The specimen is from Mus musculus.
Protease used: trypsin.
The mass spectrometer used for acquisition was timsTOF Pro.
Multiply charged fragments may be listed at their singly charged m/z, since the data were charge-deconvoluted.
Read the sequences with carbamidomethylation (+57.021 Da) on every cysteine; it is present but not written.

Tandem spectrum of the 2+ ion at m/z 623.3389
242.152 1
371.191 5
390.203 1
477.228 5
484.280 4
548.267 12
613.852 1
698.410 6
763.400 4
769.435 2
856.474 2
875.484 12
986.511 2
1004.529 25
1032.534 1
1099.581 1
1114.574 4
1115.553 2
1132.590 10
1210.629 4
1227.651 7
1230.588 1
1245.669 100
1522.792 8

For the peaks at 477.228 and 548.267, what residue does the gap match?
The peaks are 71.039 apart, matching alanine (A) with residue mass 71.037.

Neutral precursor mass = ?
Computed: 1244.663 Da. Method: (m/z − 1.00728) × 2.

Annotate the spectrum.
390.203 is y3 +QDK, 477.228 is y4 +S, 548.267 is y5 +A, 875.484 is y7 +LK(+86.04), 1004.529 is y8 +E, 1132.590 is y9 +Q, 242.152 is b2 +IQ, 371.191 is b3 +E, 484.280 is b4 +L, 698.410 is b5 +K(+86.04), 769.435 is b6 +A, 856.474 is b7 +S, 1099.581 is b9 +QD, 986.511 is y8-H2O, 1114.574 is y9-H2O, 1115.553 is y9-NH3, 1245.669 is precursor

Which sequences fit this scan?
IQELK(+86.04)ASQDK, 90%

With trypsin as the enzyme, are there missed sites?
No missed cleavages.